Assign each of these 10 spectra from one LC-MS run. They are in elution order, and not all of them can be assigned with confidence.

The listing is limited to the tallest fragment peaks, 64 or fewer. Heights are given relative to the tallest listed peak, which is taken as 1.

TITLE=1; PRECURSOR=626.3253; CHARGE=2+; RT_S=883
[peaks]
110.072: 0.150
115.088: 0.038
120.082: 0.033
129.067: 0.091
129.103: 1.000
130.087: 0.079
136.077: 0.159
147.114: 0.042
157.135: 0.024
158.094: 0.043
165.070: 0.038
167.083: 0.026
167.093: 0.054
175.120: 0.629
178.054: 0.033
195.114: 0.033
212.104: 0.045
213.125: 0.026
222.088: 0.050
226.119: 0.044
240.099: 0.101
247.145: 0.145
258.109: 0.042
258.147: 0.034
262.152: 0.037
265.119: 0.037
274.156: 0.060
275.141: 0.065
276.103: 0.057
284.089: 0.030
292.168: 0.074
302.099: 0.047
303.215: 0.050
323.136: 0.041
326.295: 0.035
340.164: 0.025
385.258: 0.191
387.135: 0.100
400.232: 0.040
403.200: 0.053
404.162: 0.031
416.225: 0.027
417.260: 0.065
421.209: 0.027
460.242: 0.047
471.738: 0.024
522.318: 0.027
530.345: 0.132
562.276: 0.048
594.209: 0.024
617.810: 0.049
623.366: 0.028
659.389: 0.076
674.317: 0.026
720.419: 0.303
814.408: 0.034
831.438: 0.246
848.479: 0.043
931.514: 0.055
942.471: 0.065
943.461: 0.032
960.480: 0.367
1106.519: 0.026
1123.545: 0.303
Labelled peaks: 175.120 = y1 +R | 303.215 = y2 +K | 417.260 = y3 +N | 530.345 = y4 +I | 659.389 = y5 +E | 831.438 = y6 +D(cam) | 416.225 = y6^2 | 960.480 = y7 +E | 1123.545 = y8 +Y | 562.276 = y8^2 | 292.168 = b2 +KY | 421.209 = b3 +E | 158.094 = y1-NH3 | 400.232 = y3-NH3 | 814.408 = y6-NH3 | 942.471 = y7-H2O | 943.461 = y7-NH3 | 471.738 = y7-H2O^2 | 1106.519 = y8-NH3 | 274.156 = b2-H2O | 275.141 = b2-NH3 | 403.200 = b3-H2O | 617.810 = parent-NH3^2 | 284.089 = int. ED(cam)-H2O | 302.099 = int. ED(cam) | 594.209 = int. YED(cam)E | 136.077 = immonium Y
Rank 1: KYED(cam)EINKR
Match probability: 75%
Could also be: none

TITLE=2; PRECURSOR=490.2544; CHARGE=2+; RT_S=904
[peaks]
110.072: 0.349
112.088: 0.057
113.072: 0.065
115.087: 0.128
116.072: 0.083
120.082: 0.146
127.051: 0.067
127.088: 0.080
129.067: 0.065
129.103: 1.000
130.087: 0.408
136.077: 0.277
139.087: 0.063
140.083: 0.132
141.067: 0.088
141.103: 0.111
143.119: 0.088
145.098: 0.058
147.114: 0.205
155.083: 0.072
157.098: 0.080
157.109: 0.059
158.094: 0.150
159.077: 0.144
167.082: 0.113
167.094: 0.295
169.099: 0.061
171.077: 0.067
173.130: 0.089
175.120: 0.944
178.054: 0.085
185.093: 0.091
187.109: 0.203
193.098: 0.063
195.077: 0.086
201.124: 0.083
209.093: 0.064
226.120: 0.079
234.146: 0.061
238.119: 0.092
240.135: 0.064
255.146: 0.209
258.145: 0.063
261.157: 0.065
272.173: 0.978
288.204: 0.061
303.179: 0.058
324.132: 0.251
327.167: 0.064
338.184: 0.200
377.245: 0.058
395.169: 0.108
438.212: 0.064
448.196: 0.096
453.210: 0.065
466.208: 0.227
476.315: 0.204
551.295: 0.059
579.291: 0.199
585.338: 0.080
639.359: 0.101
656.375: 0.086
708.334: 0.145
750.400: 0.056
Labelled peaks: 175.120 = y1 +R | 272.173 = y2 +P | 585.338 = y5 +ALE | 656.375 = y6 +A | 324.132 = b2 +EH(cam) | 395.169 = b3 +A | 466.208 = b4 +A | 579.291 = b5 +L | 708.334 = b6 +E | 157.109 = y1-H2O | 158.094 = y1-NH3 | 255.146 = y2-NH3 | 448.196 = b4-H2O | 438.212 = a4 | 551.295 = a5 | 110.072 = immonium H | 112.088 = immonium R-NH3
Rank 1: EH(cam)AALEPR
Match probability: 40%
Could also be: E(cam)HAALEPR (confidence 15%); (cam)-EHAALEPR (confidence 15%)

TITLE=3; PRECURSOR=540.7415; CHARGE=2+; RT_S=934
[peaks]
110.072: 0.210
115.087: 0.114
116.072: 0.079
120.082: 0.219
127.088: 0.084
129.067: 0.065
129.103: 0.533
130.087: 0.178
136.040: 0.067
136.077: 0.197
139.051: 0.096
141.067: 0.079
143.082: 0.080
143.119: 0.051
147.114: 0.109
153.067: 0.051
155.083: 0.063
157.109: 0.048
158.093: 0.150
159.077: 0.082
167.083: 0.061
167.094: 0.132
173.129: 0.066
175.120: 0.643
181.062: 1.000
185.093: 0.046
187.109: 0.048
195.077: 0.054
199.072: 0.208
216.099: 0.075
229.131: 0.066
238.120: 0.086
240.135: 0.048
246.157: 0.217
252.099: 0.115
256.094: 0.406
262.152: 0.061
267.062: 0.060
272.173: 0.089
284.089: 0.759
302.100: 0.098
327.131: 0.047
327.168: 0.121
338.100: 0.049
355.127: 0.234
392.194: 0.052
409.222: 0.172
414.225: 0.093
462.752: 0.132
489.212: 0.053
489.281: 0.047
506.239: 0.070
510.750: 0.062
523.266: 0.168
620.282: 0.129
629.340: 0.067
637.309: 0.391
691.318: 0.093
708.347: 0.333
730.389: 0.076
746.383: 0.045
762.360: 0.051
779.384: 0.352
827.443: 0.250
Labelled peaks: 175.120 = y1 +R | 246.157 = y2 +A | 409.222 = y3 +Y | 523.266 = y4 +N | 637.309 = y5 +N | 708.347 = y6 +A | 779.384 = y7 +A | 302.100 = b2 +ED(cam) | 157.109 = y1-H2O | 158.093 = y1-NH3 | 229.131 = y2-NH3 | 392.194 = y3-NH3 | 506.239 = y4-NH3 | 620.282 = y5-NH3 | 691.318 = y6-NH3 | 762.360 = y7-NH3 | 284.089 = b2-H2O | 355.127 = b3-H2O | 115.087 = int. AA-CO | 143.082 = int. AA | 136.077 = immonium Y
Rank 1: ED(cam)AANNYAR
Match probability: 45%
Could also be: E(cam)DAANNYAR (confidence 20%); (cam)-EDAANNYAR (confidence 10%)

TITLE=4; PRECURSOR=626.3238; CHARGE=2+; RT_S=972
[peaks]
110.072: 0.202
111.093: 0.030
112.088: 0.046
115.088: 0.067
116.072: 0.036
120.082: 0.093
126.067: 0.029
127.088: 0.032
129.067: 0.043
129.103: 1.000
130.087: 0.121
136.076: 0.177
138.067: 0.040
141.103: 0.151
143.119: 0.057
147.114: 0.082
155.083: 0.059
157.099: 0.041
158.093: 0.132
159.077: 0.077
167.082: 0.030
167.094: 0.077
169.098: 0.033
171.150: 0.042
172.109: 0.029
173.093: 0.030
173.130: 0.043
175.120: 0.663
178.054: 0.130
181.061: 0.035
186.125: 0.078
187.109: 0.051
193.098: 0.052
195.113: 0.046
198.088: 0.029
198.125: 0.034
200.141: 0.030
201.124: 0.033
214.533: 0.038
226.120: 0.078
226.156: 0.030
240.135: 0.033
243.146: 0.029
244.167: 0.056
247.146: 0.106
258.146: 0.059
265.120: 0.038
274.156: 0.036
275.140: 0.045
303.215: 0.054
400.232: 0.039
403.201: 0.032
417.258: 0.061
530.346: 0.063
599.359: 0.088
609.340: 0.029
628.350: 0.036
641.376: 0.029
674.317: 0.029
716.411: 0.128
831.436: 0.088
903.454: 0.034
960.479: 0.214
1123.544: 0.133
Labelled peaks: 175.120 = y1 +R | 303.215 = y2 +K | 417.258 = y3 +N | 530.346 = y4 +I | 716.411 = y5 +E(cam) | 831.436 = y6 +D | 960.479 = y7 +E | 1123.544 = y8 +Y | 158.093 = y1-NH3 | 400.232 = y3-NH3 | 274.156 = b2-H2O | 275.140 = b2-NH3 | 403.201 = b3-H2O | 112.088 = immonium R-NH3 | 136.076 = immonium Y
Rank 1: KYEDE(cam)INKR
Match probability: 70%
Could also be: KYED(cam)EINKR (confidence 5%)

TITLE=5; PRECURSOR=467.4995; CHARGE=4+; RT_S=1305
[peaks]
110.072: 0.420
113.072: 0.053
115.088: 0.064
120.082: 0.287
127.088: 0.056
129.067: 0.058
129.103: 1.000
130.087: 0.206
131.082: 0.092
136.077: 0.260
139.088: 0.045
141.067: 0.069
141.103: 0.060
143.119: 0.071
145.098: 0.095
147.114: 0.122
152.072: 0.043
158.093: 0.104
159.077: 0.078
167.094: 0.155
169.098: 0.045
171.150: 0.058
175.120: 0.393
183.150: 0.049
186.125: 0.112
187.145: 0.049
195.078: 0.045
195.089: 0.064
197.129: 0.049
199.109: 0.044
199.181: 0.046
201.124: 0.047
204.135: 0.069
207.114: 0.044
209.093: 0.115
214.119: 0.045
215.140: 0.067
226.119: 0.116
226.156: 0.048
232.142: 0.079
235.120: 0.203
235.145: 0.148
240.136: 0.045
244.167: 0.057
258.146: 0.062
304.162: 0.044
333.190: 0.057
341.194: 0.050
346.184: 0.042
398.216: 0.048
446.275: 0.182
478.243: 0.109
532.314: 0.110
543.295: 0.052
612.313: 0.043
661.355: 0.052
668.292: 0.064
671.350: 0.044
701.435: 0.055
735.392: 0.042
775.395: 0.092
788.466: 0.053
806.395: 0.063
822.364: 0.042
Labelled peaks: 147.114 = y1 +K | 204.135 = y2 +G | 341.194 = y3 +H | 612.313 = y5 +VD(cam) | 806.395 = y7 +GH | 478.243 = b4 | 346.184 = b6^2 +VN | 129.103 = y1-H2O | 130.087 = y1-NH3 | 186.125 = y2-H2O | 226.119 = b2-H2O | 110.072 = immonium H
Rank 1: DKPHVNVGTIGHVD(cam)HGK
Match probability: 20%
Could also be: DKPHVNVGTIGHVDH(cam)GK (confidence 20%)

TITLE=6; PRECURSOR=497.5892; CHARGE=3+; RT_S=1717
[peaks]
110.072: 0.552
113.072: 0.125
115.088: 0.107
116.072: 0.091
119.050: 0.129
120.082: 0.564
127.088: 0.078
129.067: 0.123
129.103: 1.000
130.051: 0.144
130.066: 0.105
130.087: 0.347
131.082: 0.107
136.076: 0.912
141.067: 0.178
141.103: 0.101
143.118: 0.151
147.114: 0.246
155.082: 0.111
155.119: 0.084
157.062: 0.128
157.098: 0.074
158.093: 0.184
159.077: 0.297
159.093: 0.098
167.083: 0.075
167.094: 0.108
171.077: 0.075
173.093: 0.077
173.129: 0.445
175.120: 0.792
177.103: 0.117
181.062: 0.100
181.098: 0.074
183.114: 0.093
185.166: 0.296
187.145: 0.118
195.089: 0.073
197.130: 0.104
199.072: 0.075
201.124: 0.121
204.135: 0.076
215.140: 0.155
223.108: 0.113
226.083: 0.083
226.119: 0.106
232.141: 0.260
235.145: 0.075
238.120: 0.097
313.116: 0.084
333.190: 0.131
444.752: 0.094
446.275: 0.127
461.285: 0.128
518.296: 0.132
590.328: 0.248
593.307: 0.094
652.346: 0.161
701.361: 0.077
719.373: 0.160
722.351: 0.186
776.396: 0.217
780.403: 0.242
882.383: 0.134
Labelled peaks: 175.120 = y1 +R | 232.141 = y2 +G | 461.285 = y4 +TK | 590.328 = y5 +E | 719.373 = y6 +E | 159.077 = b2 +AS | 158.093 = y1-NH3 | 701.361 = y6-H2O | 141.067 = b2-H2O | 131.082 = a2
Rank 1: ASLE(cam)NSLEETKGR
Match probability: 65%
Could also be: none

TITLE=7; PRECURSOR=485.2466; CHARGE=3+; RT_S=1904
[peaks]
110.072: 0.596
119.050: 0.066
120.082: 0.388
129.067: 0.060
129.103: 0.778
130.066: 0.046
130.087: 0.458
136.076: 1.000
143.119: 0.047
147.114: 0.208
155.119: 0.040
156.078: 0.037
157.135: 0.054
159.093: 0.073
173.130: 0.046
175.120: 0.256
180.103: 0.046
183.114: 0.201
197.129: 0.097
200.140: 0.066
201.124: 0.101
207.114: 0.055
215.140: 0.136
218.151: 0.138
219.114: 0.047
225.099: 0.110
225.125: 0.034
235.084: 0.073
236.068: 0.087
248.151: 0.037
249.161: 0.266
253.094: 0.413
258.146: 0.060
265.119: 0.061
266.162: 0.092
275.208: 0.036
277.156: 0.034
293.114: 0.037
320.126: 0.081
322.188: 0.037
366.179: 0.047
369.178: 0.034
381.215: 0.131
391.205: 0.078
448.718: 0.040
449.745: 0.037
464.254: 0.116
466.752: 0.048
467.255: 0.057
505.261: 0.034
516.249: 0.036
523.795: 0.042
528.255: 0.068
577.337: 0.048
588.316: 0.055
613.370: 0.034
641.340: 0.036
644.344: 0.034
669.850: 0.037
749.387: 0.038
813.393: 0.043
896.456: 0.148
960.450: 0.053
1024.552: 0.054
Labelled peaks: none
Rank 1: no peptide assigned

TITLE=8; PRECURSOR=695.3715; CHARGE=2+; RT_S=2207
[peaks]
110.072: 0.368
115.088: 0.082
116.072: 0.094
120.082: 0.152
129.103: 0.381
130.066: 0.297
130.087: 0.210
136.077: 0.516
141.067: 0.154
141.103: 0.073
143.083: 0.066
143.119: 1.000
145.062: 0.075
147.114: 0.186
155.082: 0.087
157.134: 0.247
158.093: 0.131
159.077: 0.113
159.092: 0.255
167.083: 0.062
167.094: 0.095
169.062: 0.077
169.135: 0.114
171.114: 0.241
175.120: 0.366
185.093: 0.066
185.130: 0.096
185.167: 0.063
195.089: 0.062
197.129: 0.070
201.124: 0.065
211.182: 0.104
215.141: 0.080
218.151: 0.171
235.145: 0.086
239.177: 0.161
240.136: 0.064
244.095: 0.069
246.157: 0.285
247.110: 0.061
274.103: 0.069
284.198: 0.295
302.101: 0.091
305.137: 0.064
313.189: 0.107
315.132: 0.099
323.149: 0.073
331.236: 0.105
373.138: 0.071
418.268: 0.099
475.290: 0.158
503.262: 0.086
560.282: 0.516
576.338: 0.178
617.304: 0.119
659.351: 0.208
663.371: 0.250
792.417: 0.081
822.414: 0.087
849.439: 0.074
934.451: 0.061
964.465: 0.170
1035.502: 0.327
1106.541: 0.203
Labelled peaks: 147.114 = y1 +K | 218.151 = y2 +A | 331.236 = y3 +I | 418.268 = y4 +S | 475.290 = y5 +G | 576.338 = y6 +T | 663.371 = y7 +S | 792.417 = y8 +E | 964.465 = y9 +D(cam) | 1035.502 = y10 +A | 1106.541 = y11 +A | 171.114 = b2 +GI | 284.198 = b3 +L | 129.103 = y1-H2O | 130.087 = y1-NH3 | 201.124 = y2-NH3 | 143.119 = a2 | 315.132 = int. AAD(cam) | 373.138 = int. AD(cam)E
Rank 1: GILAAD(cam)ESTGSIAK
Match probability: 40%
Could also be: GILAADE(cam)STGSIAK (confidence 35%)

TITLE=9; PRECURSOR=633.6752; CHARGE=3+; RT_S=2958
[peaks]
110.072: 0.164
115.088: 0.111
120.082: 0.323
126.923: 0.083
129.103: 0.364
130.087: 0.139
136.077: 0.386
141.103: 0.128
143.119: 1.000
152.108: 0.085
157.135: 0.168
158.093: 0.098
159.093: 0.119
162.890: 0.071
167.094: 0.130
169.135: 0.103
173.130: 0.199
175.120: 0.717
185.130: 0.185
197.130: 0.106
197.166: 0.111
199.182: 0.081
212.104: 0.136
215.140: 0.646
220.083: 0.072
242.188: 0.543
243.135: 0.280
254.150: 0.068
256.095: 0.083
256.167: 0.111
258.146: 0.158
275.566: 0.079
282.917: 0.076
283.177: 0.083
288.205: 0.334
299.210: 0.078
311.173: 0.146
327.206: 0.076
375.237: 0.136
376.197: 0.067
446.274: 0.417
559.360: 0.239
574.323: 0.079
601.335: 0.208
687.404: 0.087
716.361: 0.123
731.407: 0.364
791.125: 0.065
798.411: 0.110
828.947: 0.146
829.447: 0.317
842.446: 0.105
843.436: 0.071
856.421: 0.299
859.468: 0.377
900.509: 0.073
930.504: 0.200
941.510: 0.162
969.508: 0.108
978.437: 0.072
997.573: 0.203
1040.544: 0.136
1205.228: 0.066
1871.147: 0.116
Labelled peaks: 175.120 = y1 +R | 375.237 = y3 +TV | 446.274 = y4 +A | 559.360 = y5 +L | 731.407 = y6 +D(cam) | 859.468 = y7 +Q | 930.504 = y8 +A | 828.947 = y14^2 | 243.135 = b2 +LE | 856.421 = b7 | 969.508 = b8 +L | 1040.544 = b9 +A | 158.093 = y1-NH3 | 842.446 = y7-NH3 | 215.140 = a2 | 941.510 = a8
Rank 1: LEVERDNLAQD(cam)LATVR
Match probability: 90%
Could also be: none
PTMs: carbamidomethylation on D11 | Molecular formula: C79H135N25O29 | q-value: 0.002 | Source protein: Glial fibrillary acidic protein (GFAP, P14136) | Location: 137-152

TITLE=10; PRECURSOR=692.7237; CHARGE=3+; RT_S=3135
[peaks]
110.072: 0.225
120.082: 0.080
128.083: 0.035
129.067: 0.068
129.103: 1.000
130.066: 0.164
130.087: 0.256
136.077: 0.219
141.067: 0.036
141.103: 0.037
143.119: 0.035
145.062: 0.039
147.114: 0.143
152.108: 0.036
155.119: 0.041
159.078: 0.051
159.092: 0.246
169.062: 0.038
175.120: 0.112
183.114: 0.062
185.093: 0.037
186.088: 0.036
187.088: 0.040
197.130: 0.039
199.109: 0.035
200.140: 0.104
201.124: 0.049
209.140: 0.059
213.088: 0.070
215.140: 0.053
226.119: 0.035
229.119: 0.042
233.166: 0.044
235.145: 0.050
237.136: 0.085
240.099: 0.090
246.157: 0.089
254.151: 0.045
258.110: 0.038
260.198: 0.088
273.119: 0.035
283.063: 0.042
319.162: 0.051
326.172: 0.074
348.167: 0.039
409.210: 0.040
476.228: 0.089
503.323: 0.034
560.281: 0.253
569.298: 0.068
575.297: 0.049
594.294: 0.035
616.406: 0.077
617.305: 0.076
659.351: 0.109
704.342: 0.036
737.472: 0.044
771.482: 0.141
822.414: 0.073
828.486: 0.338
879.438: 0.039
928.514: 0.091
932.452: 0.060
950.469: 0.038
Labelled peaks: 147.114 = y1 +K | 260.198 = y2 +L | 503.323 = y5 +TAA | 616.406 = y6 +L | 828.486 = y8 +PD | 258.110 = b2 +Q(deam)Q | 950.469 = b8 | 129.103 = y1-H2O | 130.087 = y1-NH3 | 240.099 = b2-H2O | 476.228 = b4-H2O | 575.297 = b5-H2O | 704.342 = b6-H2O | 409.210 = b7-H2O^2 | 932.452 = b8-H2O | 326.172 = int. PDL | 569.298 = int. PDLTAA | 110.072 = immonium H
Rank 1: Q(deam)QVHVELDVAKPDLTAALK
Match probability: 65%
Could also be: QQ(deam)VHVELDVAKPDLTAALK (confidence 15%); QQVHVELDVAKPDLTAALK at M+1 (confidence 5%)
Source protein: Glial fibrillary acidic protein (GFAP, P14136) | Location: 218-236

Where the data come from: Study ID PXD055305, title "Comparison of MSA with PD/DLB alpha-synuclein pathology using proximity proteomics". The sample was taken from Homo sapiens. The study compares alpha-synuclein interactomes in post-mortem brain from multiple system atrophy and Parkinson's disease/dementia with Lewy bodies. It uses in-situ proximity labelling (biotinylation by antibody recognition, BAR) with antibodies against phosphorylated serine 129 alpha-synuclein (aggregates) or total alpha-synuclein, plus an antibody-omission control, on pooled forebrain (caudate/putamen) and midbrain sections. Conditions of this sample: material: post-mortem brain sections (striatum and midbrain, pooled); extract: streptavidin bead capture of BAR-biotinylated proteins. Cleavage enzyme: trypsin. For these measurements the instrument was Orbitrap Fusion and fragmentation was done by HCD.